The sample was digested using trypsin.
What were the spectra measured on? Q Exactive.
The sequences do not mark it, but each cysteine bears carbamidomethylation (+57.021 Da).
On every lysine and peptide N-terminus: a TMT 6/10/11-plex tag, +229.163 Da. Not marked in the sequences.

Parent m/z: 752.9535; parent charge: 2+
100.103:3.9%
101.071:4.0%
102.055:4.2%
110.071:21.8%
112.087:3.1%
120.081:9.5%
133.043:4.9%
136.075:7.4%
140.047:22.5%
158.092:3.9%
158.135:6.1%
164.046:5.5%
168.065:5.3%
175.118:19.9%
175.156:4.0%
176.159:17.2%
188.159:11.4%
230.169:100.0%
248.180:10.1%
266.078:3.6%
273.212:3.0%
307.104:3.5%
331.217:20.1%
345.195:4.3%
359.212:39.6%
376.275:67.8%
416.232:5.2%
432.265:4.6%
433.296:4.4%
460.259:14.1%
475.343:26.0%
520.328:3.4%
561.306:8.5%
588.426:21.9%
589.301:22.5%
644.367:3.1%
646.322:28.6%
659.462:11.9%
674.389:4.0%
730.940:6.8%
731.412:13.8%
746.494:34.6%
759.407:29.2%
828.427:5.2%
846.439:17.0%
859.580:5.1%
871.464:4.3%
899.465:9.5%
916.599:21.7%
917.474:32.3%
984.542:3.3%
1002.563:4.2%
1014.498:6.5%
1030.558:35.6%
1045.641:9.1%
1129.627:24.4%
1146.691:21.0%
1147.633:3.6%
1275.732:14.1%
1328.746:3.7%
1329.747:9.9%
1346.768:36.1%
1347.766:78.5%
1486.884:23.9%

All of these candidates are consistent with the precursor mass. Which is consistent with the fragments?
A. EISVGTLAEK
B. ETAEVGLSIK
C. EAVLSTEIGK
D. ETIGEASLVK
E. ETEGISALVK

E: ETEGISALVK. Ion types: b and y; matched: 4 for A, 8 for B, 5 for C, 12 for D and 18 for E.

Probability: 0.99
Ion assignments: 376.275 -> y(1), 475.343 -> y(2), 588.426 -> y(3), 659.462 -> y(4), 746.494 -> y(5), 859.580 -> y(6), 916.599 -> y(7), 1045.641 -> y(8), 1146.691 -> y(9), 359.212 -> b(1), 460.259 -> b(2), 589.301 -> b(3), 646.322 -> b(4), 759.407 -> b(5), 846.439 -> b(6), 917.474 -> b(7), 1030.558 -> b(8), 1129.627 -> b(9), 828.427 -> b(6)-H2O, 899.465 -> b(7)-H2O, 331.217 -> a(1), 432.265 -> a(2), 561.306 -> a(3), 731.412 -> a(5), 1002.563 -> a(8), 102.055 -> immonium E, 230.169 -> cleaved tag